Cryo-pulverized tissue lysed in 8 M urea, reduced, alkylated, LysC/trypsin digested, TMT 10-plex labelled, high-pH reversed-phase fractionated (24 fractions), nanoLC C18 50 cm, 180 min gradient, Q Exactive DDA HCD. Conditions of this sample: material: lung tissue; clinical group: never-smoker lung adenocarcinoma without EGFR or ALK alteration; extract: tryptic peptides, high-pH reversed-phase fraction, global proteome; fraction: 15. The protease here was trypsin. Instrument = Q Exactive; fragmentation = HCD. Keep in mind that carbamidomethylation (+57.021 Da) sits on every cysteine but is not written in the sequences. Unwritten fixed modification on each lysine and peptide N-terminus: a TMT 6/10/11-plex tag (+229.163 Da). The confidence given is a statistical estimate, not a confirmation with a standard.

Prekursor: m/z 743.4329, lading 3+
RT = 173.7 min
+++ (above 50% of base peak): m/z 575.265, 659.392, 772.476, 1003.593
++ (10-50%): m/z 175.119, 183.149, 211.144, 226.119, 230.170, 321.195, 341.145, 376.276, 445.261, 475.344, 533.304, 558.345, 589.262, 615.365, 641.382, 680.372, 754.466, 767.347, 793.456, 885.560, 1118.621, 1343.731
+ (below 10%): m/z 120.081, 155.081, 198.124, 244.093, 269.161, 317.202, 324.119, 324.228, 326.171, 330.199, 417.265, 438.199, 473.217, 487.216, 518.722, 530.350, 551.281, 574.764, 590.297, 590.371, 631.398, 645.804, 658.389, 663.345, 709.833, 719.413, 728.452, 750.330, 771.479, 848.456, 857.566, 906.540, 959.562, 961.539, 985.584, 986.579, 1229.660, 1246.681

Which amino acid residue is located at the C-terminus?
Arginine (R)

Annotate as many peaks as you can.
175.119 -> y1; 533.304 -> y5; 680.372 -> y6; 793.456 -> y7; 906.540 -> y8; 1003.593 -> y9; 1118.621 -> y10; 1246.681 -> y11; 1343.731 -> y12; 317.202 -> b1; 445.261 -> b2; 558.345 -> b3; 659.392 -> b4; 772.476 -> b5; 885.560 -> b6; 663.345 -> y6-NH3; 985.584 -> y9-H2O; 1229.660 -> y11-NH3; 641.382 -> b4-H2O; 754.466 -> b5-H2O; 417.265 -> a2; 530.350 -> a3; 631.398 -> a4; 857.566 -> a6; 183.149 -> internal IP-CO; 198.124 -> internal PQ-CO; 211.144 -> internal IP; 226.119 -> internal PQ; 244.093 -> internal QD; 324.228 -> internal IIP; 326.171 -> internal DPI; 341.145 -> internal PQD; 438.199 -> internal PQDP; 551.281 -> internal PQDPI; 120.081 -> immonium F; 230.170 -> whole tag; 986.579 -> y9-H2O M+1

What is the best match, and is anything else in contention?
- SQLTIIPQDPILFSGTLR	99%

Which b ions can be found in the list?
b1, b2, b3, b4, b5 and b6.

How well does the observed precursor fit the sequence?
Calc. m/z 743.4332, error -0.5 ppm.

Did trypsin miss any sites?
None.